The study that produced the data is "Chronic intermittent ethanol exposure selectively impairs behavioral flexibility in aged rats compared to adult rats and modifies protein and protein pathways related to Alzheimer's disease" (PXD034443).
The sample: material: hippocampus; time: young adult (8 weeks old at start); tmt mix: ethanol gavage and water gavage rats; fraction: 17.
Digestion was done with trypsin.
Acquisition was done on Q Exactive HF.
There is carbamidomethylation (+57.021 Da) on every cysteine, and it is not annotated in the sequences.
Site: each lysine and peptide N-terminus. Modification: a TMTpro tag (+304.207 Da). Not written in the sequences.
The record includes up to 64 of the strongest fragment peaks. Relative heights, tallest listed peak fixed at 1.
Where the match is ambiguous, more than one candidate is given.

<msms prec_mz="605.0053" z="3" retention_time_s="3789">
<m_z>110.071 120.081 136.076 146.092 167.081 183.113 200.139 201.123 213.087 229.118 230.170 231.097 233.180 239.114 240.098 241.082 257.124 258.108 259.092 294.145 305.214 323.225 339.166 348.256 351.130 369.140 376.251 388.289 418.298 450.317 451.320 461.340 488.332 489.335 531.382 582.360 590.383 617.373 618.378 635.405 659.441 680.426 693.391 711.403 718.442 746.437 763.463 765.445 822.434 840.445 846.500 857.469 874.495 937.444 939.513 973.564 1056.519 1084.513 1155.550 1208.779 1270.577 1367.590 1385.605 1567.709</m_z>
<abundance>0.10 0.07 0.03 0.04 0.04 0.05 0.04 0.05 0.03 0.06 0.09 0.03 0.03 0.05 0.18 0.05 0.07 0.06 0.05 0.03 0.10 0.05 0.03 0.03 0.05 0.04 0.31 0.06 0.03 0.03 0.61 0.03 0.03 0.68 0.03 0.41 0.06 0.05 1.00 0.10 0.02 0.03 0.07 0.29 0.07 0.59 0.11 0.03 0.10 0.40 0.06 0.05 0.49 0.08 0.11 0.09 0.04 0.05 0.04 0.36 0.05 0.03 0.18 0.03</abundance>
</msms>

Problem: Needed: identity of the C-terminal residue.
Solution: The residue is lysine (K).

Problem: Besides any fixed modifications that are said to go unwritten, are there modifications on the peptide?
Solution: No, none to report.

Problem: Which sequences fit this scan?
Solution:
1) ALEQQVEEMK (firm, 99%)

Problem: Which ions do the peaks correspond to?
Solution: 201.12 int(VE-CO); 229.12 int(VE); 231.10 int(EE-CO); 240.10 int(EQ-H2O); 241.08 int(EE-H2O); 257.12 int(QQ); 258.11 int(EQ); 259.09 int(EE); 305.21 cleaved tag; 348.26 a1+; 376.25 b1+; 451.32 y1+; 461.34 a2+; 489.34 b2+; 582.36 y2+; 590.38 a3+; 618.38 b3+; 693.39 y3-H2O+; 711.40 y3+; 718.44 a4+; 746.44 b4+; 822.43 y4-H2O+; 840.45 y4+; 846.50 a5+; 857.47 b5-NH3+; 874.50 b5+; 939.51 y5+; 973.56 b6+

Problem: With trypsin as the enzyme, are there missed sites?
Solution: No missed sites.

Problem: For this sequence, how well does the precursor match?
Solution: Using the theoretical m/z of 605.0056, one obtains an error of -0.4 ppm.

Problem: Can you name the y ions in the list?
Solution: y1, y2, y3, y4 and y5.